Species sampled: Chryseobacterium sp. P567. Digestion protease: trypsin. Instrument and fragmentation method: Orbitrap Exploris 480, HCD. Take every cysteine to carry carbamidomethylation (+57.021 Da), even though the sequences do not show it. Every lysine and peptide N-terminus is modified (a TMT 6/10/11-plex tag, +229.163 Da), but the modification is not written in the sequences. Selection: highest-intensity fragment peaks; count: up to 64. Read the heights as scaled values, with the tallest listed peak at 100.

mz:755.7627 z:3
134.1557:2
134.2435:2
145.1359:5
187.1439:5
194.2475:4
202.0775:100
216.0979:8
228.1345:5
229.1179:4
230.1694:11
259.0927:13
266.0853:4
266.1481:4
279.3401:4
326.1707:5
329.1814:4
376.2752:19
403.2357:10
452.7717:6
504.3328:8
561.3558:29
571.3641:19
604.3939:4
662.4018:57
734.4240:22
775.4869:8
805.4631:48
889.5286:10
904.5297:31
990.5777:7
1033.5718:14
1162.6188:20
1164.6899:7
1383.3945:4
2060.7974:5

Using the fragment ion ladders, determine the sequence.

The 3+ precursor ion, m/z 755.7627, has neutral mass 2264.266 Da.

y series, read from the C-terminus, starting from water plus a proton (19.018):
y1 376.2752: +357.2574 = K(+229.16)
y2 504.3328: +128.0576 = Q
y3 561.3558: +57.0230 = G
y4 662.4018: +101.0460 = T
y5 775.4869: +113.0851 = L/I
y6 889.5286: +114.0417 = N
y7 990.5777: +101.0491 = T
The whole peptide (MH+) lies 1274.70 above the last y ion, matching an unresolved gap

The b ladder begins at 1.007 (a proton) and is read from the N-terminus:
b? 571.3641: +570.3568 = an unresolved gap
b? 734.4240: +163.0599 = Y
b? 805.4631: +71.0391 = A
b? 904.5297: +99.0666 = V
b? 1033.5718: +129.0421 = E
b? 1162.6188: +129.0470 = E

Across the two ladders, b 1162.6188 to the complement of y 990.5777: 113.08 = L/I

Result: [gap 570.3568]YAVEELTNLTGQK, incomplete where a mass is shown. Leu and Ile weigh the same, so both are written L.

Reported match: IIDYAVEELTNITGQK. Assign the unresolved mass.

570.3568 Da is [+229.1629]-IID, whose residues add up to 570.358.
The peptide's calculated mass is 2264.267 Da.

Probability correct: 0.99
Fragment ions: internal TN 216.10; internal NI 228.13; internal ID 229.12; intact tag 230.17; internal EE 259.09; internal LTN 329.18; y1 376.28; y2 504.33; y3 561.36; b3 571.36; y4 662.40; b4 734.42; y5 775.49; b5 805.46; y6 889.53; b6 904.53; y7 990.58; b7 1033.57; b8 1162.62